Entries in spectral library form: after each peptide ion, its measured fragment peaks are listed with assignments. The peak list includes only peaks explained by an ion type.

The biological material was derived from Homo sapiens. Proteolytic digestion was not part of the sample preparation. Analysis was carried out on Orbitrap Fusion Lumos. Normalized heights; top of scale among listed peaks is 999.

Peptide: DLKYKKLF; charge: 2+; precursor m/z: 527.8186
[120.0806 14] immonium F;
[166.0860 28] y(1)+;
[201.1230 68] a(2)+;
[229.1178 22] b(2)+;
[279.1696 21] y(2)+;
[407.2643 21] y(3)+;
[420.2591 15] int(KYK);
[520.2752 22] b(4)+;
[533.3436 26] int(LKYK);
[535.3591 22] y(4)+;
[698.4222 90] y(5)+;
[776.4650 49] b(6)+;
[826.5175 174] y(6)+;
[861.5523 19] a(7)+;
[871.5400 38] b(7)-H2O+;
[889.5494 184] b(7)+;
[939.5997 182] y(7)+;
[1054.6268 999] precursor+
P(correct): 99%